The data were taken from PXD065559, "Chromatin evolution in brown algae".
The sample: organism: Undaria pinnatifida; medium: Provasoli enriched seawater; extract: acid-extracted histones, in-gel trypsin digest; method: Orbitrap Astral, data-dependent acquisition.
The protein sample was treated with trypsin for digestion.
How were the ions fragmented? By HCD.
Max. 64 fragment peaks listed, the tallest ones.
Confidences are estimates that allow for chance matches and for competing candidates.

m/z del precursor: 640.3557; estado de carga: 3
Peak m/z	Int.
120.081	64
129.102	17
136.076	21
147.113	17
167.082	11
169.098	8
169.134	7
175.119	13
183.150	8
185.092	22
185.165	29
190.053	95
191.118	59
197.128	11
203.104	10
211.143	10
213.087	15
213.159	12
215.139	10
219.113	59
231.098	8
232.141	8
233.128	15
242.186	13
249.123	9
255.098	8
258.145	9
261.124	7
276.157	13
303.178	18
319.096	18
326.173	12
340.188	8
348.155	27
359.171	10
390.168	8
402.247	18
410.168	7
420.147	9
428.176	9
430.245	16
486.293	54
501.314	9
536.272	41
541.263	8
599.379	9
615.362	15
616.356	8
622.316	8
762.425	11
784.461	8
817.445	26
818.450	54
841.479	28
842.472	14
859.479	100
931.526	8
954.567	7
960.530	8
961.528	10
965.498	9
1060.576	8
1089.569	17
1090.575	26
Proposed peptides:
1. IVSGPDAPVEIGNALPLEK	probable
Modified residues: none
Elemental formula: C86H143N21O28
Monoisotopic mass: 1918.0411 Da
Error: +2.1 ppm
Neutral mass: 1918.045 Da
Ion assignments:
  147.11 y1
  276.16 y2
  486.29 y4
  599.38 y5
  784.46 y7
  841.48 y8
  954.57 y9
  213.16 b2
  965.50 b10
  129.10 y1-H2O
  258.15 y2-H2O
  622.32 b7-H2O
  818.45 b9-H2O
  1060.58 b11-H2O
  185.17 a2
  326.17 internal-PVE
  340.19 internal-PLE